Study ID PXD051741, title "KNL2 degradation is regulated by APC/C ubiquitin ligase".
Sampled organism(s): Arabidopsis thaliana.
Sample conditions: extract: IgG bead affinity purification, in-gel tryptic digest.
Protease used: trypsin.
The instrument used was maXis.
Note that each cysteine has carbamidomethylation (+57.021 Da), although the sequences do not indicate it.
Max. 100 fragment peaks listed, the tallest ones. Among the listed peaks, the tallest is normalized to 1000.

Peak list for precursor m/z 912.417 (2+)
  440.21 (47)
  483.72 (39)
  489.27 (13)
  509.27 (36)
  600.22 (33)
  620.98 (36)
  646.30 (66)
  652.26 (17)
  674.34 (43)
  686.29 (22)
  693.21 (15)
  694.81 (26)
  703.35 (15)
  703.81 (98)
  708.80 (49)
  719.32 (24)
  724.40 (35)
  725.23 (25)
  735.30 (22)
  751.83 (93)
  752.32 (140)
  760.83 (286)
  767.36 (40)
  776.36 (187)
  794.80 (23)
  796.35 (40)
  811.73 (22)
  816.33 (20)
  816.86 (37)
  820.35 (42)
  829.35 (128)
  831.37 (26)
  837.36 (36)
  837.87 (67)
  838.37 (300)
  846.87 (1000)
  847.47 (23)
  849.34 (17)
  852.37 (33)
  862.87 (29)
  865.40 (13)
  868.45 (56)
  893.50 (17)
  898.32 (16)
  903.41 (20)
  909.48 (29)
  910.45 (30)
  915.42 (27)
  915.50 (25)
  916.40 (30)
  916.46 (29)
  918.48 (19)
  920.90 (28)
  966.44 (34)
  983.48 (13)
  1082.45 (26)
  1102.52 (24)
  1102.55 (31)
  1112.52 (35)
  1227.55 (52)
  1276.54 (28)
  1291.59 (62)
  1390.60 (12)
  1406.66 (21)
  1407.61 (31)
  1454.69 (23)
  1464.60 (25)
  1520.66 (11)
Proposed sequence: (ac)-TEPNLDEDGSKSSFQK
Probability: 99%
Mods: acetylation on the N-terminus
Molecular formula: C76H118N20O32
Calculated monoisotopic mass: 1822.8221 Da
Bonds covered: 8 of 15
Order not shown by the fragments: T1-E2, N4-L5, G9-S10, K11-S12, S13-K16
Fragment assignments:
y(4)	509.27
y(6)	724.40
y(8)	868.45
y(9)	983.48
y(10)	1112.52
y(11)	1227.55
y(13)	1454.69
y(14)^2+	776.36
y(9)-17	966.44
y(9)-17^2+	483.72
y(13)-17^2+	719.32
y(14)-18^2+	767.36
precursor-18^2+	903.41